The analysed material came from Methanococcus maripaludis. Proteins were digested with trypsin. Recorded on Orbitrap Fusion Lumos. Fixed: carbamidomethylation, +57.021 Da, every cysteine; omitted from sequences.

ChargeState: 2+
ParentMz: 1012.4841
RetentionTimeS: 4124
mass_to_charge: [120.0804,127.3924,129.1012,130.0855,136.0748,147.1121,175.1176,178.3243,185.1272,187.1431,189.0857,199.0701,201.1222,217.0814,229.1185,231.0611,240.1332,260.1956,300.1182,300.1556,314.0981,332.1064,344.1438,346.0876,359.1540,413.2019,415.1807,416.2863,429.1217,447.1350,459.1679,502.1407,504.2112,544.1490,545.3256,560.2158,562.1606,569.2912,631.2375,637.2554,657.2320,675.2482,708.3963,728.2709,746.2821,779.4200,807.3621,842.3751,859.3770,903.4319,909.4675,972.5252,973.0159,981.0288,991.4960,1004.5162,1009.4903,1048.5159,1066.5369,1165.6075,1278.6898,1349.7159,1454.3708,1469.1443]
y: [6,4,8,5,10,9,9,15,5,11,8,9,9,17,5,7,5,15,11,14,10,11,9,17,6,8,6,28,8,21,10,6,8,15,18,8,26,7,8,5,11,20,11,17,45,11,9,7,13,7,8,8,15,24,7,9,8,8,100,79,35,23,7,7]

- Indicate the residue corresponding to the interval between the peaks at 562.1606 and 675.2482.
  gap=113.0876; residue=leucine or isoleucine (L/I); residue mass=113.0841

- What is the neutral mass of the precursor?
  Evaluating 2 × (m/z − 1.00728) gives 2022.954 Da.

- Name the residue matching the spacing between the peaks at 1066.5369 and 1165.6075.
  The separation is 99.0706, consistent with valine (V) at residue mass 99.0684.

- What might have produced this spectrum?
  DTDDDLAIVGTEAYEGVIK, probability 99%

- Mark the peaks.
  147.11: y1+
260.20: y2+
416.29: y4+
545.33: y5+
708.40: y6+
779.42: y7+
1066.54: y10+
1165.61: y11+
1278.69: y12+
1349.72: y13+
217.08: b2+
332.11: b3+
447.14: b4+
562.16: b5+
675.25: b6+
746.28: b7+
129.10: y1-H2O+
130.09: y1-NH3+
991.50: y9-H2O+
1048.52: y10-H2O+
199.07: b2-H2O+
314.10: b3-H2O+
429.12: b4-H2O+
544.15: b5-H2O+
657.23: b6-H2O+
728.27: b7-H2O+
189.09: a2+
185.13: internal LA
201.12: internal DL-CO
229.12: internal DL
231.06: internal DD
300.16: internal DLA
344.14: internal DDL
346.09: internal DDD
359.15: internal GTEA
415.18: internal DDLA
459.17: internal DDDL
136.07: imm(Y)